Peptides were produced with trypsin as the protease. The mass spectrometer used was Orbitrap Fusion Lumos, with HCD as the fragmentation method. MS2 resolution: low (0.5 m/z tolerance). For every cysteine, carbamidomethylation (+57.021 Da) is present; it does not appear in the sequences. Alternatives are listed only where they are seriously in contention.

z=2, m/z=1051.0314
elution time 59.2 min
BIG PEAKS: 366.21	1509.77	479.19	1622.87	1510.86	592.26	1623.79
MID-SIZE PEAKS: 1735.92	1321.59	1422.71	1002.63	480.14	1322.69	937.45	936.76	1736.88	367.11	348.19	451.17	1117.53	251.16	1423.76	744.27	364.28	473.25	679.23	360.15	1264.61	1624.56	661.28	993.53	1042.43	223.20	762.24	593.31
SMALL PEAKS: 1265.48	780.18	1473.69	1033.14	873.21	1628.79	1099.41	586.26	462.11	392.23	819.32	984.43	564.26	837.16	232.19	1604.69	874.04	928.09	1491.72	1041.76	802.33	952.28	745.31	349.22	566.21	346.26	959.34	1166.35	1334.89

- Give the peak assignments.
  232.19  y(2) +GR
360.15  y(4) +GA
473.25  y(5) +L
586.26  y(6) +I
744.27  y(8) +SA
1002.63  y(10) +EE
1117.53  y(11) +D
1264.61  y(12) +F
1321.59  y(13) +G
1422.71  y(14) +T
1509.77  y(15) +S
1622.87  y(16) +I
1735.92  y(17) +I
937.45  y(18)(2+) +H
993.53  y(19)(2+) +L
366.21  b(3) +DLH
479.19  b(4) +I
592.26  b(5) +I
1628.79  b(15)
1491.72  y(15)-18
928.09  y(18)-18(2+)
348.19  b(3)-18
819.32  b(8)-18
451.17  a(4)
564.26  a(5)
367.11  b(3) M+1
480.14  b(4) M+1
593.31  b(5) M+1
745.31  y(8) M+1
1265.48  y(12) M+1
1322.69  y(13) M+1
1423.76  y(14) M+1
1510.86  y(15) M+1
1623.79  y(16) M+1
1736.88  y(17) M+1

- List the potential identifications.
  DLHIISTGFDEESAILGAGR (99%)

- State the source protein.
  E3 ubiquitin-protein ligase MYCBP2 (MYCBP2, O75592, Homo sapiens), residues 519 to 538.

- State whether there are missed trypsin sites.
  None.